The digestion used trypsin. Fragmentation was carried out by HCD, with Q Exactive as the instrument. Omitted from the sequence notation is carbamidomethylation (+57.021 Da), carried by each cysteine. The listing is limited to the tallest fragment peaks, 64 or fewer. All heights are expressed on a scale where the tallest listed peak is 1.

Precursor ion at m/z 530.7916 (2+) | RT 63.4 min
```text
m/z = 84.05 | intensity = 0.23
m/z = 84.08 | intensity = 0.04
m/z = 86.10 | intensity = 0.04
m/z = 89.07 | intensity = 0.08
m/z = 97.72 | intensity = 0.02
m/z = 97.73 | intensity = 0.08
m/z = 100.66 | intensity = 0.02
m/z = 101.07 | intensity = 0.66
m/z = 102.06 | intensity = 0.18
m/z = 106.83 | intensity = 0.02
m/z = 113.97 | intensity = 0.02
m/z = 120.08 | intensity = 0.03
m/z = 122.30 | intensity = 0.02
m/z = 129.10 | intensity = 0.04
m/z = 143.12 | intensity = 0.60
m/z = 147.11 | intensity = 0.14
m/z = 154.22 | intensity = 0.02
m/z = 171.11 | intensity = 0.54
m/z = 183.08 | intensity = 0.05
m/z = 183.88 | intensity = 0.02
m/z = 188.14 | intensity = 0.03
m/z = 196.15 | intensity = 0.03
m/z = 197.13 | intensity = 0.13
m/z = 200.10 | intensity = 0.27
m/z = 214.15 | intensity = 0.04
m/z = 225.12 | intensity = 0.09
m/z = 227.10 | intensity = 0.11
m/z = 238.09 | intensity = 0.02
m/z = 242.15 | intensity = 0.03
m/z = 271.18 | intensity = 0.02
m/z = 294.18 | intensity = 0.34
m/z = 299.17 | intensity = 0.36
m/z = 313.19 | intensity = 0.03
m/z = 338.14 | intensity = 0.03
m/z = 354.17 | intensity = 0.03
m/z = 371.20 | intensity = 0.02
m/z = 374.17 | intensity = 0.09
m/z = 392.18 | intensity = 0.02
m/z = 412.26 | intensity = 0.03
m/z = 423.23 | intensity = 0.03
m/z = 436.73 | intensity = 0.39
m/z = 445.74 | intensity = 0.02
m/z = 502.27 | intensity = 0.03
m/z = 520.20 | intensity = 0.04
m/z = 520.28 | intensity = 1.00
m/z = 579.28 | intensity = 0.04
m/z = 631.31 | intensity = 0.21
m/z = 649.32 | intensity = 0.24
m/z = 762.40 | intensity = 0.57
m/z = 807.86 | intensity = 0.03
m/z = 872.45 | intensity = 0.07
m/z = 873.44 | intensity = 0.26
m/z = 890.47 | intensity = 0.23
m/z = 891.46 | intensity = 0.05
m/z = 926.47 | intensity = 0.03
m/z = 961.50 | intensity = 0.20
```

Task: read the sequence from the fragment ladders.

The precursor's neutral mass is 1059.569 Da, given m/z 530.7916 and charge 2+.

Beginning at water plus a proton (19.018), read the y ions from the C-terminus:
y1 147.11: +128.09 = K
y2 294.18: +147.07 = F
y3 423.23: +129.05 = E
y4 520.28: +97.05 = P
y5 649.32: +129.04 = E
y6 762.40: +113.08 = L/I
y7 890.47: +128.07 = Q
y8 961.50: +71.03 = A
Interval from the last y ion to the full peptide (MH+): 99.08 = V

b ions in order from the N-terminus, measured from a proton (1.007):
b2 171.11: +170.10 = a gap that could be A + V, or G + L/I
b3 299.17: +128.06 = Q
b4 412.26: +113.09 = L/I

The matched sequence, VAQLEPEFK, has a theoretical mass of 1059.560 Da. The ladders do not distinguish L from I.

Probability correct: 99%
Annotated peaks:
520.28  y4+
101.07  immonium Q
143.12  a2+
762.40  y6+
171.11  b2+
436.73  y7-H2O++
299.17  b3+
294.18  y2+
200.10  AQ internal
873.44  y7-NH3+
649.32  y5+
84.05  immonium E-H2O
890.47  y7+
631.31  y5-H2O+
961.50  y8+
102.06  immonium E
147.11  y1+
227.10  EP internal
374.17  PEF internal
872.45  y7-H2O+
84.08  immonium K-NH3
214.15  QL-CO internal
86.10  immonium L/I
129.10  y1-H2O+
423.23  y3+
242.15  QL internal
120.08  immonium F
412.26  b4+
502.27  y4-H2O+
313.19  AQL internal
445.74  y7++
371.20  QLE internal
271.18  a3+